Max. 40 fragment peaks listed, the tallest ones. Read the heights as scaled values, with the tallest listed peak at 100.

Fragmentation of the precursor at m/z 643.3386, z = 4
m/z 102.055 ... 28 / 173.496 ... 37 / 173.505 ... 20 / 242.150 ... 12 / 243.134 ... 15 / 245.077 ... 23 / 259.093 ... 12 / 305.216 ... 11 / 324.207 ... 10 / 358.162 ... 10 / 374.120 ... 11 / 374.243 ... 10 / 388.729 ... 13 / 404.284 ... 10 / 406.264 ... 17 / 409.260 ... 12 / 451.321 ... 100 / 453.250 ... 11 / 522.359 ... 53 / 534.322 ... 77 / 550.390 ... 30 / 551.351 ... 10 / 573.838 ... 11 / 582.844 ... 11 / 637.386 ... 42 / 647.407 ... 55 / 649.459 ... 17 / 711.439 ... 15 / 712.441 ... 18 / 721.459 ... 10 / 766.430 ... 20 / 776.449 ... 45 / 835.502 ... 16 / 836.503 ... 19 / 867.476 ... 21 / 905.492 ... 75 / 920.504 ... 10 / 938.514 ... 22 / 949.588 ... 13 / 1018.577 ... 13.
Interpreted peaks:
mz,ion
451.32,y1 +K(tmtpro)
522.36,y2 +A
637.39,y3 +D
766.43,y4 +E
867.48,y5 +T
938.51,y6 +A
406.26,b1 +(tmtpro)-T
534.32,b2 +Q
647.41,b3 +L
776.45,b4 +E
905.49,b5 +E
1018.58,b6 +L
920.50,y6-H2O
242.15,internal QL
243.13,internal LE
245.08,internal ED
259.09,internal EE
358.16,internal LED
374.12,internal EDE
102.06,imm. E
305.22,cleaved tag
Peptide: (tmtpro)-TQLEELEDELQATEDAK(tmtpro)
How sure: 0.99
PTMs: a TMTpro tag on the N-terminus and a TMTpro tag on K17
Calculated mass: 2569.3256 Da
Backbone bonds with an ion: 12 of 16
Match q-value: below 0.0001
Observed mass: 2569.325 Da
Stretches of unproven order: E7-Q11

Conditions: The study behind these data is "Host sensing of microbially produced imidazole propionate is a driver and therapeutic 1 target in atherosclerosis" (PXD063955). The sample material stems from Mus musculus. The protease here was trypsin. Mass spectrometer: Orbitrap Fusion. Fragmentation method: HCD.